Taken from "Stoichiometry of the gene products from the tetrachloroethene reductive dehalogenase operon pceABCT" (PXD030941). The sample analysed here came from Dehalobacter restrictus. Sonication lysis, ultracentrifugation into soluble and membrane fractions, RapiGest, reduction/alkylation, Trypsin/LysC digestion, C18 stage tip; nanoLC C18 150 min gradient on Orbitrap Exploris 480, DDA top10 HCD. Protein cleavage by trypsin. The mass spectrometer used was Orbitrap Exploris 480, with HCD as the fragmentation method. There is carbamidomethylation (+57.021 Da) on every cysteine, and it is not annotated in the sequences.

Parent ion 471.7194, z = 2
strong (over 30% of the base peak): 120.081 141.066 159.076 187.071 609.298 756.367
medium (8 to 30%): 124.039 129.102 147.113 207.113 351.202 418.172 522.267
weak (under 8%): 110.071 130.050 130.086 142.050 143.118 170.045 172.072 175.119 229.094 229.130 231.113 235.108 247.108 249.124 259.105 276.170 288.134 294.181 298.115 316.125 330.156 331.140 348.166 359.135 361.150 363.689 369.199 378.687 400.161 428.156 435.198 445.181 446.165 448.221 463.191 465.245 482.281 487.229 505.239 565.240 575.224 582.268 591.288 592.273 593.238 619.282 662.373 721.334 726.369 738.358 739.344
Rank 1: GEFSGNGFK - secure, 99%
Mods: none | Formula: C42H59N11O14 | Mass error: -0.1 ppm | Explained intensity: 74% | From protein: Peptidyl-prolyl cis-trans isomerase (GQ588_03165, A0A857DGW0) | Location: 74-82 | Observed mass: 941.424 Da | Residues the ladder does not order: G1-E2
Marked peaks:
120.081 → imm F
609.298 → y6
159.076 → a2
756.367 → y7
187.071 → b2
522.267 → y5
351.202 → y3
147.113 → y1
129.102 → y1-H2O
207.113 → FS-CO internal
294.181 → y2
465.245 → y4
235.108 → FS internal
316.125 → b3-H2O
592.273 → y6-NH3
130.086 → y1-NH3
738.358 → y7-H2O
739.344 → y7-NH3
591.288 → y6-H2O
505.239 → y5-NH3
448.221 → y4-NH3
259.105 → SGN internal
229.094 → GNG internal
378.687 → y7^2+
172.072 → GN internal
276.170 → y2-H2O